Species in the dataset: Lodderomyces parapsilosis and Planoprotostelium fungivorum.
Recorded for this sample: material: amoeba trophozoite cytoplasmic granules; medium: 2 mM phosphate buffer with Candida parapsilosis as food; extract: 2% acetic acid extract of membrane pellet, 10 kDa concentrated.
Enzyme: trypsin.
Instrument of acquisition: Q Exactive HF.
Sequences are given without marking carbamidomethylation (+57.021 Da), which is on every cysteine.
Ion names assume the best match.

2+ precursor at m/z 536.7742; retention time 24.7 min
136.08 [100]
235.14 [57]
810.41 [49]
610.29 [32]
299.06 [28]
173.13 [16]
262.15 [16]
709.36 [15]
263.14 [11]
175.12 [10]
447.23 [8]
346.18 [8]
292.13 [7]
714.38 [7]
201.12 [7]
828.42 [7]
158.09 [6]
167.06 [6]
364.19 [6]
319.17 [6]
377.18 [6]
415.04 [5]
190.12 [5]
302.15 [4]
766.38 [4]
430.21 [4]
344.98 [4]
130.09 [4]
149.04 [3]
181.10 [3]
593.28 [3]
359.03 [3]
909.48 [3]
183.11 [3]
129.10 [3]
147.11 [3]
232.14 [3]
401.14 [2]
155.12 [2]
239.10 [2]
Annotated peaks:
y1 175.12
y2 232.14
y3 319.17
y4 447.23
y5 610.29
y6 709.36
y7 810.41
y8 909.48
b2 263.14
b3 364.19
y1-NH3 158.09
y3-NH3 302.15
y4-NH3 430.21
b3-H2O 346.18
a2 235.14
int(VT-CO) 173.13
int(VT-H2O) 183.11
int(VT) 201.12
int(YQ) 292.13
immonium Y 136.08
ID: YVTVYQSGR
Conf.: 0.99
Close rivals: -
Modifications: none
Elemental formula: C48H73N13O15
Calculated mass: 1071.5349 Da
Precursor error: -1.0 ppm
Backbone bonds with an ion: 8 of 8
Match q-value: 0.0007
Protein: Uncharacterized protein (PROFUN_08293, A0A2P6NJZ3)
Protein positions: 772-780
Measured neutral mass: 1071.534 Da
Residues whose order the peaks leave open: none